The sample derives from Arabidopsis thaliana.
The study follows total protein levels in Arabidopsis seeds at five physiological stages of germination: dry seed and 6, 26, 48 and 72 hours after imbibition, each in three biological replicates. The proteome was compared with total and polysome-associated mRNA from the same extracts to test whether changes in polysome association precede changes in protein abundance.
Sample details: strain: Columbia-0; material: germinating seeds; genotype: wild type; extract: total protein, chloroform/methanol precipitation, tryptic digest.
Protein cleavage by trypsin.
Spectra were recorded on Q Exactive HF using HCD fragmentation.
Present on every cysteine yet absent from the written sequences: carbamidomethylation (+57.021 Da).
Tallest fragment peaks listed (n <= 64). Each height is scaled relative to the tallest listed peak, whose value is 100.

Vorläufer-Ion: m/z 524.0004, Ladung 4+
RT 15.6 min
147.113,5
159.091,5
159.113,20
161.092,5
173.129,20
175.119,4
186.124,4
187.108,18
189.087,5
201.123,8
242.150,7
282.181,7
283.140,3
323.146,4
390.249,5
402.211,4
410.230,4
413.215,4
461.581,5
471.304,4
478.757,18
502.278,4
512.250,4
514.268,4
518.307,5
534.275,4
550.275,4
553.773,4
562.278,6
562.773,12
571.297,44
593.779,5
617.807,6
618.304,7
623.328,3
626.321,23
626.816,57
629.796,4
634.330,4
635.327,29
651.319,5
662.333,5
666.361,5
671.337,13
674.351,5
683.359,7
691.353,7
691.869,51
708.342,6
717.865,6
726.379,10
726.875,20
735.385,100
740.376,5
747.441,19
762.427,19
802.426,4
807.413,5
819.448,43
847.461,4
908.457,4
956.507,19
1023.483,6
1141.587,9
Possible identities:
1) TSSLGSTTTAYDTGTVHHEK: strong
Molecular formula: C87H137N25O35
Mass error: +0.8 ppm
Share of listed intensity explained: 6%
Backbone bonds with an ion: 8 of 19
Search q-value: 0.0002
Taxon: Arabidopsis thaliana
Measured neutral mass: 2091.972 Da
Order taken from the database: T1-S2, S3-A10, G14-V16, H18-E19
Explained peaks: {"y1": 147.113, "y3": 413.215, "y4": 550.275, "y7": 807.413, "y8": 908.457, "y9": 1023.483, "y9++": 512.250, "y10++": 593.779, "b2": 189.087, "a2": 161.092}